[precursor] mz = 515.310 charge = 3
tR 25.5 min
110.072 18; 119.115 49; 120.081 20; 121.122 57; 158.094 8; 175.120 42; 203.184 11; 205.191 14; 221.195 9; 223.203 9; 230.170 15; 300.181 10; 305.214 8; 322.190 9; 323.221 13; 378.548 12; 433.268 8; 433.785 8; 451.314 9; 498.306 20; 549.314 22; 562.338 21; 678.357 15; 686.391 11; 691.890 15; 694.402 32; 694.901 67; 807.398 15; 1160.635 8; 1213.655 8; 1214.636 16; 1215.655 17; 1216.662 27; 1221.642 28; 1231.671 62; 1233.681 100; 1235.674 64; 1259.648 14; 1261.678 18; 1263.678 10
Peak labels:
- y1 +R, 175.120
- y2 +F, 322.190
- y4 +QV, 549.314
- y5 +E, 678.357
- y6 +E, 807.398
- b2++ +[TMTpro]-K[TMTpro]E, 433.785
- b3++ +E, 498.306
- b4++ +Q, 562.338
- y1-NH3, 158.094
- imm F, 120.081
- tag ion, 305.214
Candidate peptides:
#1 [TMTpro]-K[TMTpro]EEQVFR | 0.99
Calculated mass: 1542.9015 Da
Bond coverage: 6 of 6
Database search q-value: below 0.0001
Order not fixed by the main ion series: none

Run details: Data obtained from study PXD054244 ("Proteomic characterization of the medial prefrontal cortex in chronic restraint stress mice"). Material from Mus musculus was analysed. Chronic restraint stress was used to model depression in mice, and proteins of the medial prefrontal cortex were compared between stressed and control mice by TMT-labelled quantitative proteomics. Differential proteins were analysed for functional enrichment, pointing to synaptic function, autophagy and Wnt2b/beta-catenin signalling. Sample details: material: medial prefrontal cortex. The sample was digested using trypsin. Analysis was carried out on Orbitrap Fusion Lumos.